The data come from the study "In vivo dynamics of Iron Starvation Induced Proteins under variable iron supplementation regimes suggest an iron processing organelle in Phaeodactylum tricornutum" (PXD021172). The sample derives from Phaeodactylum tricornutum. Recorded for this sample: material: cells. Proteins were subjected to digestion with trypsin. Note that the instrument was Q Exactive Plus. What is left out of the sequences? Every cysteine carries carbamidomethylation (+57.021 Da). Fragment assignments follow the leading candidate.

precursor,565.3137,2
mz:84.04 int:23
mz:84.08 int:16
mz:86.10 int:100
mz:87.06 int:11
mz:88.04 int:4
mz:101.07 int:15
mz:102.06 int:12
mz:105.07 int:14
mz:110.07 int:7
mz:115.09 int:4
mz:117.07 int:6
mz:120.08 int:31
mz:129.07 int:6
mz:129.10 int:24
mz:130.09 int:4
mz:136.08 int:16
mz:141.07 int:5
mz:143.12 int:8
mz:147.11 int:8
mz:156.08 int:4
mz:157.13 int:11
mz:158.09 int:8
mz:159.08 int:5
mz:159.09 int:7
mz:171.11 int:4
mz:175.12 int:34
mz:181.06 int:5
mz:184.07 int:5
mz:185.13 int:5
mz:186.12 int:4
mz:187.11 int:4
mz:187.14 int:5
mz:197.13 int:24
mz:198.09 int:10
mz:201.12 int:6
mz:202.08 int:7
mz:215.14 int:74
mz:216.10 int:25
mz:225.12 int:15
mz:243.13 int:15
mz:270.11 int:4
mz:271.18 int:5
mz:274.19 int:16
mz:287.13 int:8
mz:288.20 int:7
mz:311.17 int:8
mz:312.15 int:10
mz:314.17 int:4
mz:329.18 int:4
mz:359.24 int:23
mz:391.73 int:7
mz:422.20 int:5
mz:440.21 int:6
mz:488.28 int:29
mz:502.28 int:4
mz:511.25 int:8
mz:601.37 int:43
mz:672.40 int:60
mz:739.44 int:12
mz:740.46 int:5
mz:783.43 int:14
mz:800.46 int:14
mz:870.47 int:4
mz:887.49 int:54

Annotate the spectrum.
175.12 y1 +R
288.20 y2 +L
359.24 y3 +A
488.28 y4 +E
601.37 y5 +L
672.40 y6 +A
800.46 y7 +Q
887.49 y8 +S
243.13 b2 +EL
158.09 y1-NH3
271.18 y2-NH3
783.43 y7-NH3
391.73 y7-H2O 2+
870.47 y8-NH3
225.12 b2-H2O
312.15 b3-H2O
440.21 b4-H2O
511.25 b5-H2O
102.06 a1
215.14 a2
157.13 int AL-CO
185.13 int AL
198.09 int SQ-H2O
201.12 int LS
216.10 int SQ
287.13 int SQA
311.17 int LSQ-H2O
314.17 int ALE
329.18 int LSQ
84.04 immonium E-H2O
86.10 immonium L/I
101.07 immonium Q

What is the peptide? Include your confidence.
1) ELSQALEALR (confidence 99%)

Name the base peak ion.
The ion observed at m/z 86.10 is immonium L/I. It represents the immonium ion of leucine or isoleucine.

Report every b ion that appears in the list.
b2.

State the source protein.
Translocator of the inner chloroplast envelope membrane 110k (Tic110, B7GEF3), residues 694 to 703.